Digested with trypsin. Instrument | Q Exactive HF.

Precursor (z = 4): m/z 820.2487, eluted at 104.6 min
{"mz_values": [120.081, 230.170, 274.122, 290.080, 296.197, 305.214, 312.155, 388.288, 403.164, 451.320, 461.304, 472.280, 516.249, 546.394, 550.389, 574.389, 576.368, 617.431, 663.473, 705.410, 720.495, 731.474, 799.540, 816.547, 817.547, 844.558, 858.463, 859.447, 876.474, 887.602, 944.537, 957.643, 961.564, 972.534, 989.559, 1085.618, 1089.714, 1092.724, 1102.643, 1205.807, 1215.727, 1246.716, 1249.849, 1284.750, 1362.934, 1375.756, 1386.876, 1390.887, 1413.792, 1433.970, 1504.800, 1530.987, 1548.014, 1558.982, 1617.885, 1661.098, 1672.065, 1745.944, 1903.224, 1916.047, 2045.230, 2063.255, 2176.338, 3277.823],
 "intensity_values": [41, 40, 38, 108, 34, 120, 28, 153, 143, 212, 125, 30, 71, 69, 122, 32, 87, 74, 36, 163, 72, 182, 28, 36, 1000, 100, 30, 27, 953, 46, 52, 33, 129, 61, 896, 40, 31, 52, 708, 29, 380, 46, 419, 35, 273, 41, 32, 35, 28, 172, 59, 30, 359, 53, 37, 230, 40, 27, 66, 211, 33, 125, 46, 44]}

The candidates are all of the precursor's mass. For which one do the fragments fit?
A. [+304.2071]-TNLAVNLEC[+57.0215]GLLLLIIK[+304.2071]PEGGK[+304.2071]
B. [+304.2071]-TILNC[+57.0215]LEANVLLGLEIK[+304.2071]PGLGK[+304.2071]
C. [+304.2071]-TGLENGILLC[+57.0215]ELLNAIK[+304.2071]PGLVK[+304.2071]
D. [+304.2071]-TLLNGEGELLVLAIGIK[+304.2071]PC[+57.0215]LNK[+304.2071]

Answer: C
Matches (b and y ions) = 1 for A, 1 for B, 24 for C and 2 for D.

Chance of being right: 0.99
What each peak is:
451.32  y(1)
550.39  y(2)
663.47  y(3)
720.50  y(4)
817.55  y(5)
1249.85  y(6)
1362.93  y(7)
1433.97  y(8)
1548.01  y(9)
1661.10  y(10)
887.60  y(11)²⁺
1903.22  y(12)
2063.26  y(13)
2176.34  y(14)
576.37  b(3)
705.41  b(4)
876.47  b(6)
989.56  b(7)
1102.64  b(8)
1215.73  b(9)
1375.76  b(10)
1504.80  b(11)
1617.89  b(12)
1916.05  b(15)
1530.99  y(9)-NH3
2045.23  y(13)-H2O
858.46  b(6)-H2O
859.45  b(6)-NH3
972.53  b(7)-NH3
1085.62  b(8)-NH3
961.56  a(7)
274.12  LC[+57.0215] internal
290.08  C[+57.0215]E internal
403.16  LC[+57.0215]E internal
516.25  LLC[+57.0215]E internal
546.39  IK[+304.2071] internal
617.43  AIK[+304.2071] internal
731.47  NAIK[+304.2071] internal
305.21  whole tag